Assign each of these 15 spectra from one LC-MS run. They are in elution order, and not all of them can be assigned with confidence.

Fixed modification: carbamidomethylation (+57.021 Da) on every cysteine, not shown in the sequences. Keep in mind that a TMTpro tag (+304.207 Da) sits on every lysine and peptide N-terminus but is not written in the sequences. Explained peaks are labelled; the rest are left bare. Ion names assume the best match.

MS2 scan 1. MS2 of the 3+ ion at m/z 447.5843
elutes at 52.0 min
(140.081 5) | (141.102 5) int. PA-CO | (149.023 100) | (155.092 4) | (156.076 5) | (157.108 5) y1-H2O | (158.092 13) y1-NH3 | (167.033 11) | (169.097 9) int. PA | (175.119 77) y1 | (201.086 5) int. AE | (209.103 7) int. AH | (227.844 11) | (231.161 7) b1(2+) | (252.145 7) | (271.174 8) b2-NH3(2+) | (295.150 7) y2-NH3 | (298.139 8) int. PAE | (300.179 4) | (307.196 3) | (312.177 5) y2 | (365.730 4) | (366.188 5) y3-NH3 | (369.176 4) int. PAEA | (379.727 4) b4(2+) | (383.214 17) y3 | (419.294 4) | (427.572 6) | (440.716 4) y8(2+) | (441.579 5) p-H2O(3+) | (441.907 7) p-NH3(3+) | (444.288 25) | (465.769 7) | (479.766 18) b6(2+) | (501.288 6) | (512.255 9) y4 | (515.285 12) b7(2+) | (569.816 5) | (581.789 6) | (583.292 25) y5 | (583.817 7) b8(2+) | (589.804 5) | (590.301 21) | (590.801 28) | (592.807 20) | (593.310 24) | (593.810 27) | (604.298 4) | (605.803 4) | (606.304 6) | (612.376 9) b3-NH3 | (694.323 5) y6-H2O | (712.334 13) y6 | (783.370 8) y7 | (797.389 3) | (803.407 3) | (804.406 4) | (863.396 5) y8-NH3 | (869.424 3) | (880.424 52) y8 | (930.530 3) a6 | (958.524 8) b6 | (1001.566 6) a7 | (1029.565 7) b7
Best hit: RPAEAEAHR
Match confidence: secure
Other candidates: n/a
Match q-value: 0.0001 | Species: Homo sapiens | Neutral mass: 1339.731 Da

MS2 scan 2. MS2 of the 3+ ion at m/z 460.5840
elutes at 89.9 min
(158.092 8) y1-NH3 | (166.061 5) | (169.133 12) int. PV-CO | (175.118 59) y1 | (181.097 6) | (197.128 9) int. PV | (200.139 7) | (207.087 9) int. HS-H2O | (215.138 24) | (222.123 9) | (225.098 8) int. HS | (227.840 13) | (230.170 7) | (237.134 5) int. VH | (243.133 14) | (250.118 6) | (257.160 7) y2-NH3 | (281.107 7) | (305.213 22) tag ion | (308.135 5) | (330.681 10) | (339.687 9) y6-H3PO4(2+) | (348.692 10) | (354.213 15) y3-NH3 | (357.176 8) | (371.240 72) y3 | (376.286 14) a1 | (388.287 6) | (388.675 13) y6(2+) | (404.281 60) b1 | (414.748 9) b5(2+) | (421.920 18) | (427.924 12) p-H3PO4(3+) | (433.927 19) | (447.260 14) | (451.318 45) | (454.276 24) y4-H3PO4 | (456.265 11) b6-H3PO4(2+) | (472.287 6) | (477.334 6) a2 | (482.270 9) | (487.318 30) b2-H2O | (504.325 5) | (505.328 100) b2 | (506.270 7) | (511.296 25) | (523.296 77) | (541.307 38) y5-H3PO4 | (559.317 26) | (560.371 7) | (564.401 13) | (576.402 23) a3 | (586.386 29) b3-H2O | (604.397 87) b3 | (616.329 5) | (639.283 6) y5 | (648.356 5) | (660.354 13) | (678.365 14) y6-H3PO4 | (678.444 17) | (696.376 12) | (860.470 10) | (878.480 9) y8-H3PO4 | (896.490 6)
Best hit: VTVHST(ph)PVR
Match confidence: favoured
Other candidates: VTVHS(ph)TPVR, outside chance
Localization is not certain.
Species: Homo sapiens | Neutral mass: 1378.730 Da

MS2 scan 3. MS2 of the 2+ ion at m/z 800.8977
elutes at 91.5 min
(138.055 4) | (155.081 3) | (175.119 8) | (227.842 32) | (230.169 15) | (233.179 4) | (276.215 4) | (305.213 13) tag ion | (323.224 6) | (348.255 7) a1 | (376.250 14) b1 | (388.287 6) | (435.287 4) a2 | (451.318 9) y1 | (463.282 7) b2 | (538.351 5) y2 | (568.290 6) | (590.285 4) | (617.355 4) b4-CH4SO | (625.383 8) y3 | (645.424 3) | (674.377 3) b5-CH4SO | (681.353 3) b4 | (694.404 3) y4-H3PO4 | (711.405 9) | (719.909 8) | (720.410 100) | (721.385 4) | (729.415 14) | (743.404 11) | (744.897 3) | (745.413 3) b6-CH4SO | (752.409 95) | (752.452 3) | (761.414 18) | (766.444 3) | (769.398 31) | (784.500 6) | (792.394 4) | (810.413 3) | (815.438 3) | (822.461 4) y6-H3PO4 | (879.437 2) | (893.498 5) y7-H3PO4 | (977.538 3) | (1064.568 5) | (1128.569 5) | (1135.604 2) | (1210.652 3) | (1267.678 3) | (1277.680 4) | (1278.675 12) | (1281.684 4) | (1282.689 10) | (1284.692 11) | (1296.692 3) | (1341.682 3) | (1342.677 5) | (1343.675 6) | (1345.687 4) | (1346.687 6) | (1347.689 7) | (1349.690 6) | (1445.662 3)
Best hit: ASM(ox)AGAS(ph)SSK
Match confidence: probable
Other candidates: n/a
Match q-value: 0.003 | Species: Homo sapiens | Neutral mass: 1599.781 Da

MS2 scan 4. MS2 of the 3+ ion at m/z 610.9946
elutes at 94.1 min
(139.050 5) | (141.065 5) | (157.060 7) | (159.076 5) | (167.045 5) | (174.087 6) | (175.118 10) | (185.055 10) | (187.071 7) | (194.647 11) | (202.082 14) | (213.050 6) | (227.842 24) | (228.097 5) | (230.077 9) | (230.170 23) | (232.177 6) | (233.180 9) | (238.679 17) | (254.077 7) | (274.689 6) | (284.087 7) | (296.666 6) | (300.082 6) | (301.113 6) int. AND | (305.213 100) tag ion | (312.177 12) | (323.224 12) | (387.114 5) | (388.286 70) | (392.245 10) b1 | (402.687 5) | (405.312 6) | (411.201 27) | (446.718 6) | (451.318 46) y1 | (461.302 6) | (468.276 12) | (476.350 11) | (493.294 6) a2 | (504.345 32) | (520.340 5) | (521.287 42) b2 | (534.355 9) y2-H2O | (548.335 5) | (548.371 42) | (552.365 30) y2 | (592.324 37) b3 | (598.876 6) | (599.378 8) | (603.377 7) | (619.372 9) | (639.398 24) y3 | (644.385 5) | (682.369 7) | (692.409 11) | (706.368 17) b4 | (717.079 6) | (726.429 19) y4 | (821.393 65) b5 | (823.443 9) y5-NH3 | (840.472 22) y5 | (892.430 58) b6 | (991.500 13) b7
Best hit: SEANDAVNSSTK
Match confidence: secure
Other candidates: n/a
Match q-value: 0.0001 | Species: Homo sapiens | Neutral mass: 1829.962 Da

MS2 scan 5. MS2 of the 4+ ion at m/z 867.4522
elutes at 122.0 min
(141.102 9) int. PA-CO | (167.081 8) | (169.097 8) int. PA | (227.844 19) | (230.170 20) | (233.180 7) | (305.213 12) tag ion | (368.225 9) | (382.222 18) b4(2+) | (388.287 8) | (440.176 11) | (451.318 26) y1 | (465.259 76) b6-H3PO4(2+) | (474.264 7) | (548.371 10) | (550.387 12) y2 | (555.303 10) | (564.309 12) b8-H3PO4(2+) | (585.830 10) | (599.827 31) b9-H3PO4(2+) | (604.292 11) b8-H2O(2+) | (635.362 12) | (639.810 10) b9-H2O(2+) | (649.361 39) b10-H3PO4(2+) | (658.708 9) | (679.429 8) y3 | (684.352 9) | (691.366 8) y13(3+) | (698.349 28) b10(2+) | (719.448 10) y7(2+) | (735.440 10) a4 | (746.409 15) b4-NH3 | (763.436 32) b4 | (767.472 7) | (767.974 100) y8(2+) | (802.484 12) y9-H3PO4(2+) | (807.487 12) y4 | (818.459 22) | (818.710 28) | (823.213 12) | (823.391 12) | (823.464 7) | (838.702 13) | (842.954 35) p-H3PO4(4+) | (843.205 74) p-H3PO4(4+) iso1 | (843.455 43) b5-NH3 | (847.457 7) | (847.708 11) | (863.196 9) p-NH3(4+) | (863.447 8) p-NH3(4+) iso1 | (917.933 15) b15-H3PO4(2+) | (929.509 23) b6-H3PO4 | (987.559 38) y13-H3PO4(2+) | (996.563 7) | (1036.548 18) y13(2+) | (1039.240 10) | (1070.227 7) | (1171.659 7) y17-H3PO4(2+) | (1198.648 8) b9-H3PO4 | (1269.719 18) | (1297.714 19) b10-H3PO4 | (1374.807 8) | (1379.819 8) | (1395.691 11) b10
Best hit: RSSQPS(ph)PTAVPASDS(ph)PPTKQEVK
Match confidence: probable
Other candidates: n/a
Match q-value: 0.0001 | Species: Homo sapiens | Neutral mass: 3465.780 Da

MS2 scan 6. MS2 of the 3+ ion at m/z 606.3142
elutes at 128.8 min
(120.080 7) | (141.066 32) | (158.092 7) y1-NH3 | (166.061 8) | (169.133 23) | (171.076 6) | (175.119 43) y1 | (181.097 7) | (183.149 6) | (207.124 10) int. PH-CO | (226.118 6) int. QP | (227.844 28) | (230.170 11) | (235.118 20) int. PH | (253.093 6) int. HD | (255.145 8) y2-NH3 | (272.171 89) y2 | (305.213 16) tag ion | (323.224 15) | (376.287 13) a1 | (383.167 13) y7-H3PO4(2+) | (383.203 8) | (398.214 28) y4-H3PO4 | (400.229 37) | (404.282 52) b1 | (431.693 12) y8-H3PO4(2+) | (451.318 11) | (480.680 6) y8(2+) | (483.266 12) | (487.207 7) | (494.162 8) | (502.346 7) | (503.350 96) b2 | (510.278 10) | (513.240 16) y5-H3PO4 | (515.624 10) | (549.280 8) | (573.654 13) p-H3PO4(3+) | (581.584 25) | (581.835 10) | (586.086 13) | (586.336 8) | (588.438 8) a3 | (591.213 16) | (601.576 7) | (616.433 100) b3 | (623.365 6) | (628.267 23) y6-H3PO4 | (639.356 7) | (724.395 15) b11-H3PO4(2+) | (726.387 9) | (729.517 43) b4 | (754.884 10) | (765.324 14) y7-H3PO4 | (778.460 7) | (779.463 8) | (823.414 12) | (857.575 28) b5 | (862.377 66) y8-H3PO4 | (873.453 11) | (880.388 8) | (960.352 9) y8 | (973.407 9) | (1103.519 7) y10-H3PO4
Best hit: VVIIQPHDDGS(ph)PR
Match confidence: secure
Other candidates: n/a
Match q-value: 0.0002 | Species: Homo sapiens | Neutral mass: 1815.921 Da

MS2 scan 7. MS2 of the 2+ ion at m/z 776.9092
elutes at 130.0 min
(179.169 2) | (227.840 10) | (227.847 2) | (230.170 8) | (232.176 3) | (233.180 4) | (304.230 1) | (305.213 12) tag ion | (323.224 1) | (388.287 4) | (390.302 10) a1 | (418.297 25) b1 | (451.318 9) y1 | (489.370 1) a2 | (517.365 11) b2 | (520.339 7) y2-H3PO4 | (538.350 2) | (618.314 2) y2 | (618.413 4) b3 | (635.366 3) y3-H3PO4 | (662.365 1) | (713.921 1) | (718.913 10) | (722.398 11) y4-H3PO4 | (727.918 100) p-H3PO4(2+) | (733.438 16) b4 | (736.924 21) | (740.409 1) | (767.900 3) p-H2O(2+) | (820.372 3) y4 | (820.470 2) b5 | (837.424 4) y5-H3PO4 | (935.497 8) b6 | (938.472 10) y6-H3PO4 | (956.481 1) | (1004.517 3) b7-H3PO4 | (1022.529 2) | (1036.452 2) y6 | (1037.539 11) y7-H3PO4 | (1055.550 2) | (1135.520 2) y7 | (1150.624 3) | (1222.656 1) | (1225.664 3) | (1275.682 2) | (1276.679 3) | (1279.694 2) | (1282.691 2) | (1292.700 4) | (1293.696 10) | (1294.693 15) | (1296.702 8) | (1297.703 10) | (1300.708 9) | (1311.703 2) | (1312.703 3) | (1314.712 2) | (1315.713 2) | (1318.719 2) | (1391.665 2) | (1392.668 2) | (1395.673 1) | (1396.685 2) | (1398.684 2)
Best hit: IVTDSDS(ph)K
Match confidence: secure
Other candidates: n/a
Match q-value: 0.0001 | Species: Homo sapiens | Neutral mass: 1551.804 Da

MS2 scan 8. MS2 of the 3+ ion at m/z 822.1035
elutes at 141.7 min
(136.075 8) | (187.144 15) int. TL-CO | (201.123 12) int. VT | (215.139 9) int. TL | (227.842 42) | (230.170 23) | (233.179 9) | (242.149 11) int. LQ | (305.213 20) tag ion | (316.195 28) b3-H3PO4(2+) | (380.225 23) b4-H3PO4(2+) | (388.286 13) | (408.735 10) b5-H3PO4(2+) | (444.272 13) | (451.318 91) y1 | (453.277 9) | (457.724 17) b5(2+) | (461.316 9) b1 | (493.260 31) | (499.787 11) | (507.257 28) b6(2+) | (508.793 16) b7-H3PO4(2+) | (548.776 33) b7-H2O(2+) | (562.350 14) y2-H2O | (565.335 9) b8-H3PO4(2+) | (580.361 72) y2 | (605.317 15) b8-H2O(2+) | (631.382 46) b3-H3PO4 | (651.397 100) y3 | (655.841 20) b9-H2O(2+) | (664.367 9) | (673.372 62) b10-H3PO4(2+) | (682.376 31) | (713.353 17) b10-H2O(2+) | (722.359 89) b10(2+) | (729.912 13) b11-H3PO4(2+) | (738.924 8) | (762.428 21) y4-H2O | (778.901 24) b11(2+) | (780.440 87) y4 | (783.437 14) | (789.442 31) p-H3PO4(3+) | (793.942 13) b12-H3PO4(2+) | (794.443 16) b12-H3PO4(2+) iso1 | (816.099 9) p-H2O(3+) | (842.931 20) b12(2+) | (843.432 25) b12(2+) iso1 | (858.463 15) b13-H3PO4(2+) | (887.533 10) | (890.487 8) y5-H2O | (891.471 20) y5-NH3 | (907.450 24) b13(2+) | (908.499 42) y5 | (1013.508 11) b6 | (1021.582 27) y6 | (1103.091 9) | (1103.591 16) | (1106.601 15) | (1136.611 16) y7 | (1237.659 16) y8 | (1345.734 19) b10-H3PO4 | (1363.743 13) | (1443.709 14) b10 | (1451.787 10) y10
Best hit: RST(ph)QGVTLTDLQEAEK
Match confidence: uncertain
Other candidates: RS(ph)TQGVTLTDLQEAEK, outside chance
Localization is not certain.
Species: Homo sapiens | Neutral mass: 2463.289 Da

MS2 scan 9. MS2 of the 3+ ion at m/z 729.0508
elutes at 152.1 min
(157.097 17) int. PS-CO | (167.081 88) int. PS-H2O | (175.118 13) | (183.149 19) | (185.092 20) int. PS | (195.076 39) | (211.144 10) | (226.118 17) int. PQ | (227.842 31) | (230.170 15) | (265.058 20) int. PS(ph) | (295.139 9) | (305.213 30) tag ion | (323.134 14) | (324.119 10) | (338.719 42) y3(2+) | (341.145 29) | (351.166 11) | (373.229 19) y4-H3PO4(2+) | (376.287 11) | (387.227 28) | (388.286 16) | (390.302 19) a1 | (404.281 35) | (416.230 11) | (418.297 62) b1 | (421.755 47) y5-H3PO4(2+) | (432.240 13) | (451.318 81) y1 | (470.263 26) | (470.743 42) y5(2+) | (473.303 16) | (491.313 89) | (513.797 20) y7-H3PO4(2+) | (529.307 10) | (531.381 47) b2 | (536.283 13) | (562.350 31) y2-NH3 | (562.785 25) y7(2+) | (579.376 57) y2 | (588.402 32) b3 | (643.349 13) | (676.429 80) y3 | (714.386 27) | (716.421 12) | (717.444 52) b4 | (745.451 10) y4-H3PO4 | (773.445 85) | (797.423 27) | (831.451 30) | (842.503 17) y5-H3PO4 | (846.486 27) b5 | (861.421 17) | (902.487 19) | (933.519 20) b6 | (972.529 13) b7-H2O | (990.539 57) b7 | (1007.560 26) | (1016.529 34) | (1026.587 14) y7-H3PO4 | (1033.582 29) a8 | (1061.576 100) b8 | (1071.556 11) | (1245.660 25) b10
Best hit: ILGEESGAPSPS(ph)PQK
Match confidence: secure
Other candidates: n/a
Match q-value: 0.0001 | Species: Homo sapiens | Neutral mass: 2184.131 Da

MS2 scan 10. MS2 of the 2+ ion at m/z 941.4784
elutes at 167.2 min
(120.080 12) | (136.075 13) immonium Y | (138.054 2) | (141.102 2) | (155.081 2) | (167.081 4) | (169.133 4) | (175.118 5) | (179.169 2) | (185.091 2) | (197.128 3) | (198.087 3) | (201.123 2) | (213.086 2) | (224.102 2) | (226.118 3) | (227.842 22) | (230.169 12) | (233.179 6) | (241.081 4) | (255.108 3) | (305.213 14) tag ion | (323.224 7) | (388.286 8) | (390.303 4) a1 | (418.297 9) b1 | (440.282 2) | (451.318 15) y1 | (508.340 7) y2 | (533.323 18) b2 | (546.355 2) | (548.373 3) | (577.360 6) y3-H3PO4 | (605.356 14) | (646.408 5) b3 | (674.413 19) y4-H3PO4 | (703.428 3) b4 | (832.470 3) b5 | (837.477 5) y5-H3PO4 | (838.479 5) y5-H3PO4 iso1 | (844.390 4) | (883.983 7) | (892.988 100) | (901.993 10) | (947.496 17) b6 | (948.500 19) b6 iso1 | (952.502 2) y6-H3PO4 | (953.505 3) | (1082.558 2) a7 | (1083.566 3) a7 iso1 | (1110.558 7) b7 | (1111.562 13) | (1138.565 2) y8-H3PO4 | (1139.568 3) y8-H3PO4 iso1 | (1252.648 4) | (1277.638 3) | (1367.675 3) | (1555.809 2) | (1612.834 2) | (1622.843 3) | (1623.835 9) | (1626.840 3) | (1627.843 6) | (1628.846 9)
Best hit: LDLGEDYPS(ph)GK
Match confidence: secure
Other candidates: n/a
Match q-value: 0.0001 | Species: Homo sapiens | Neutral mass: 1880.942 Da

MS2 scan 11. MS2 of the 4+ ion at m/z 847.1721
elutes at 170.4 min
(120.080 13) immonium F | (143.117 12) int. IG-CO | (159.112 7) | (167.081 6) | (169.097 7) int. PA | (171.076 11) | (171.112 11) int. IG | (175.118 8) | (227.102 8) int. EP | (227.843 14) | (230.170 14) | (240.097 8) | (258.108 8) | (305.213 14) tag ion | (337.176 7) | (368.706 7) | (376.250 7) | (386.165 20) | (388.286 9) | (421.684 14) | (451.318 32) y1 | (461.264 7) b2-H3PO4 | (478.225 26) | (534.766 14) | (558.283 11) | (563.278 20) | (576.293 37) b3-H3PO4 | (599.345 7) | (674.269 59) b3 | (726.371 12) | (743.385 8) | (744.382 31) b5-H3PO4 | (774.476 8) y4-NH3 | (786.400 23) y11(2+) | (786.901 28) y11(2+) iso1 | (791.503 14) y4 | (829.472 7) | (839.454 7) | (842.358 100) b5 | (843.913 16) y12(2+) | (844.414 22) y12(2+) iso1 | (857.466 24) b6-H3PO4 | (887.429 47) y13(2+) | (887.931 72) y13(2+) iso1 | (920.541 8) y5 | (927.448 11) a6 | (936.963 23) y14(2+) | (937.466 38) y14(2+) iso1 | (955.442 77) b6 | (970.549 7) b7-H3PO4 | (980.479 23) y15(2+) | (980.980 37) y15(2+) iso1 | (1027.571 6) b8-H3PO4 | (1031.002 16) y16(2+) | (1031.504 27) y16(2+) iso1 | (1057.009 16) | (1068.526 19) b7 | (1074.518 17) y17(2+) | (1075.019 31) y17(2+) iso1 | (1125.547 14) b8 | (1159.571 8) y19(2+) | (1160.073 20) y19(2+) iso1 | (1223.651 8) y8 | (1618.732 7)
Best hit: SS(ph)DPALIGLSTSVSDSNFSSEEPSRK
Match confidence: favoured
Other candidates: S(ph)SDPALIGLSTSVSDSNFSSEEPSRK, outside chance
Localization is not certain.
Species: Homo sapiens | Neutral mass: 3384.659 Da

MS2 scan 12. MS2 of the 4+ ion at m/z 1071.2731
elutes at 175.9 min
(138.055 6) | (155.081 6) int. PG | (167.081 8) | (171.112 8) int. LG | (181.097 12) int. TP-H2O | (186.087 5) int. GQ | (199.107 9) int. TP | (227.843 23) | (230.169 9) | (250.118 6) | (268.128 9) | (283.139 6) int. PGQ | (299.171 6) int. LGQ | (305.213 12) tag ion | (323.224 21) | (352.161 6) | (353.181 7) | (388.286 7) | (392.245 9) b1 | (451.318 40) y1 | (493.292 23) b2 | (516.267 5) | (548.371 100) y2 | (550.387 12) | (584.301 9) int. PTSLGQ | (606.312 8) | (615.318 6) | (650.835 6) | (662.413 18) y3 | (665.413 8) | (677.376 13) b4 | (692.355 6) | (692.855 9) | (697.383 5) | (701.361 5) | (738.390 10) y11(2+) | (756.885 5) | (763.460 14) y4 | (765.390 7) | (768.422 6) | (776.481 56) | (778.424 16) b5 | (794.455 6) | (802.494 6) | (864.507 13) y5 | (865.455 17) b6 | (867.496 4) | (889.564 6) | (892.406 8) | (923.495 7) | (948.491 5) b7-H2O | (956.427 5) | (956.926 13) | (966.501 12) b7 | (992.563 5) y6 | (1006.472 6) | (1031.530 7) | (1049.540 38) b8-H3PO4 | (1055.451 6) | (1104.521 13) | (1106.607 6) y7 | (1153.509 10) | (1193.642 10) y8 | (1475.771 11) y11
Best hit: STPSTSTT(ph)PTATQPTSLGQLAVQS(ph)PGQSNQTTNPK
Match confidence: outside chance
Other candidates: STPSTSTT(ph)PTATQPTS(ph)LGQLAVQSPGQSNQTTNPK, outside chance; STPSTSTT(ph)PTAT(ph)QPTSLGQLAVQSPGQSNQTTNPK, outside chance; STPSTSTT(ph)PT(ph)ATQPTSLGQLAVQSPGQSNQTTNPK, outside chance
Localization is not certain.
Neutral mass: 4281.063 Da

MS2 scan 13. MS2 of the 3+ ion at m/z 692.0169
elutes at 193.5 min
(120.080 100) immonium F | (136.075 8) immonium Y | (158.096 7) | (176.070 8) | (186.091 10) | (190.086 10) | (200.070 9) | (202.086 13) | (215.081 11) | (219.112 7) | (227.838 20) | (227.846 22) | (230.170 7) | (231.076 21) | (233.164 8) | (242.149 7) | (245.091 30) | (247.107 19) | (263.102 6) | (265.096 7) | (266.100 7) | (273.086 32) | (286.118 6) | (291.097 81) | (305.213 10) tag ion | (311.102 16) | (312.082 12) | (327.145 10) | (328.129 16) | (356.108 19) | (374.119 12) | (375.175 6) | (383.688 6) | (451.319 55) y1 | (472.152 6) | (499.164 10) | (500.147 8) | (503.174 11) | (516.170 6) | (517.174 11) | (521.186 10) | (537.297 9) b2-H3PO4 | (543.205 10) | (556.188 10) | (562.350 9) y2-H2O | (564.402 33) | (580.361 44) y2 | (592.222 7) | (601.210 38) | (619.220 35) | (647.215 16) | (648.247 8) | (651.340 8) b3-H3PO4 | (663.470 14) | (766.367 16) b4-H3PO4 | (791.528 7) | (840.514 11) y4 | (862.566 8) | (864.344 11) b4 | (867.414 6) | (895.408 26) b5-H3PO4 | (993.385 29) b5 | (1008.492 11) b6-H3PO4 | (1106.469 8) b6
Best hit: S(ph)YNDELQFLEK
Match confidence: secure
Other candidates: n/a
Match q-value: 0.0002 | Species: Homo sapiens | Neutral mass: 2073.029 Da

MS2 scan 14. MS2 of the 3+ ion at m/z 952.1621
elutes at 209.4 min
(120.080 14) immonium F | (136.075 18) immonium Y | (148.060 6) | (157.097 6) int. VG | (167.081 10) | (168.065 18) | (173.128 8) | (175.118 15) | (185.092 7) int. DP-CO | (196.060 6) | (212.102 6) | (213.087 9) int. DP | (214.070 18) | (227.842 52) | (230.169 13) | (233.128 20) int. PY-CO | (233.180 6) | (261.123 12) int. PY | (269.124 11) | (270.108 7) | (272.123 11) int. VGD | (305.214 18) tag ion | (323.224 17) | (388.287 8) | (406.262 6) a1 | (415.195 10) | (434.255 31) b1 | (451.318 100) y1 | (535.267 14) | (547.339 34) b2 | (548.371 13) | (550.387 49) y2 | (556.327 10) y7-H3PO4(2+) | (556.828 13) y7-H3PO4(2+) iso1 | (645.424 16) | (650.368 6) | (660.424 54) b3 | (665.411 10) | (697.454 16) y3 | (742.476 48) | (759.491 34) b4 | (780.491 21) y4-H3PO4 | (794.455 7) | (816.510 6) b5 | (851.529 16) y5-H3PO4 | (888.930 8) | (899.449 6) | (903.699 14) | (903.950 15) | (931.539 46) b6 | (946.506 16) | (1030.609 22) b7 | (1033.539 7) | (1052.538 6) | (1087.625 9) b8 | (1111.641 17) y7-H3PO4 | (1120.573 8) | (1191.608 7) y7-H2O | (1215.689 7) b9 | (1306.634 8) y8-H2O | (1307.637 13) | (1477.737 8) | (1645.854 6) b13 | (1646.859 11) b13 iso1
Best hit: EILVGDVGQTVDDPYAT(ph)FVK
Match confidence: secure
Other candidates: n/a
Species: Homo sapiens | Neutral mass: 2853.464 Da

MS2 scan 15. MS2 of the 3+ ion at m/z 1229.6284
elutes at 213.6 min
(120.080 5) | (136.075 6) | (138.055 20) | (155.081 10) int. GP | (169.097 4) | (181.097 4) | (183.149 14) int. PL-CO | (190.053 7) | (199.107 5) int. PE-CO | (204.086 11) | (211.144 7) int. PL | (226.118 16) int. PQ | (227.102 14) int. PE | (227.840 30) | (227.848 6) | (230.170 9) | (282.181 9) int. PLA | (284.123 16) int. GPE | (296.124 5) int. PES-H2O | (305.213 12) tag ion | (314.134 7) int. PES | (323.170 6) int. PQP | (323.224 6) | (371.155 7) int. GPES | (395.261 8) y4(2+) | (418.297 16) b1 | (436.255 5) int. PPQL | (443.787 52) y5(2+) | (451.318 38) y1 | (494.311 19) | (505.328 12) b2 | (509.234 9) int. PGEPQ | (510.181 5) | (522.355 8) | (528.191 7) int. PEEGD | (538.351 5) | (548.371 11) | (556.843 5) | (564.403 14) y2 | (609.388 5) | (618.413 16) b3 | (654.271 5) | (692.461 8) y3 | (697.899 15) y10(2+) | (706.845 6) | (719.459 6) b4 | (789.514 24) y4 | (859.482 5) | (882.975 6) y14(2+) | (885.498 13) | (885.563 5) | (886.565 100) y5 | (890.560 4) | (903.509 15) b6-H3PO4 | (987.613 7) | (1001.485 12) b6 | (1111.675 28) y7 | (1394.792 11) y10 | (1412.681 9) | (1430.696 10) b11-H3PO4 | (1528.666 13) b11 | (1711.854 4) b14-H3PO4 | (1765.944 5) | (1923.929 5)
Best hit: LSLTS(ph)DPEEGDPLALGPESPGEPQPPQLK
Match confidence: probable
Other candidates: n/a
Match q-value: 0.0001 | Species: Homo sapiens | Neutral mass: 3685.863 Da

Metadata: Source organism: Homo sapiens. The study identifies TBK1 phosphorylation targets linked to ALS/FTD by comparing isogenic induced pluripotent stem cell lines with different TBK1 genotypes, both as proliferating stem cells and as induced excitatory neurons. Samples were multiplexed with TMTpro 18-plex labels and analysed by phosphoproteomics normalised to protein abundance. Experimental condition: method: TMTpro 18-plex, Orbitrap HCD MS2. Proteolytic enzyme: trypsin. The method of fragmentation was HCD.